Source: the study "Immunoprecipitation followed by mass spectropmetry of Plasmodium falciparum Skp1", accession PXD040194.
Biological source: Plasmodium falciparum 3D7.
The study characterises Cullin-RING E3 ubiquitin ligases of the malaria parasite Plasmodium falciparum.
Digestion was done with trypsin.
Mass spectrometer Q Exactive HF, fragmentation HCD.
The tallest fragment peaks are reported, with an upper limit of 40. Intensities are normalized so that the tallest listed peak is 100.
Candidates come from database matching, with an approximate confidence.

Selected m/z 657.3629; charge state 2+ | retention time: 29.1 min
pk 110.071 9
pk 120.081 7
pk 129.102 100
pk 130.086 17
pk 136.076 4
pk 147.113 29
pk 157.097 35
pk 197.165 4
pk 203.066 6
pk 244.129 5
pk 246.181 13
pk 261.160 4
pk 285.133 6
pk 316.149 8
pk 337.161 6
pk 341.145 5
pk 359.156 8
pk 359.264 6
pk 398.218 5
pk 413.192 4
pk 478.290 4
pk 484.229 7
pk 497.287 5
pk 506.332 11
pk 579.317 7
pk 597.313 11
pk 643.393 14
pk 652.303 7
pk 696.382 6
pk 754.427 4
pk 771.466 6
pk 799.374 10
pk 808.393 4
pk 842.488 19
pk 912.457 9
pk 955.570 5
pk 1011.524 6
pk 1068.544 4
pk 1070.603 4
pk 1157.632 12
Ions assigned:
* 110.07 = imm H
* 120.08 = imm F
* 129.10 = a_2
* 130.09 = y_1-NH3
* 147.11 = y_1
* 157.10 = b_2
* 203.07 = internal-SD
* 244.13 = b_3
* 246.18 = y_2
* 261.16 = internal-FL
* 285.13 = internal-HF
* 316.15 = internal-SDL
* 337.16 = internal-AQH
* 341.15 = b_4-H2O
* 359.16 = b_4
* 359.26 = y_3
* 398.22 = internal-HFL
* 413.19 = internal-QHF
* 478.29 = y_8 2+
* 484.23 = internal-AQHF
* 497.29 = internal-HFLV
* 506.33 = y_4
* 579.32 = y_10 2+
* 643.39 = y_5
* 754.43 = y_6-NH3
* 808.39 = b_8
* 842.49 = y_7
* 955.57 = y_8
* 1068.54 = b_10
* 1070.60 = y_9
* 1157.63 = y_10
First choice: GVSDLAQHFLVK, very strong
Formula: C60H96N16O17; Calculated monoisotopic mass: 1312.7139 Da; Precursor mass error: -2.0 ppm; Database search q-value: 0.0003; Protein: T-complex protein 1 subunit gamma (PF3D7_1229500, Q8I5C4); Location: 297-308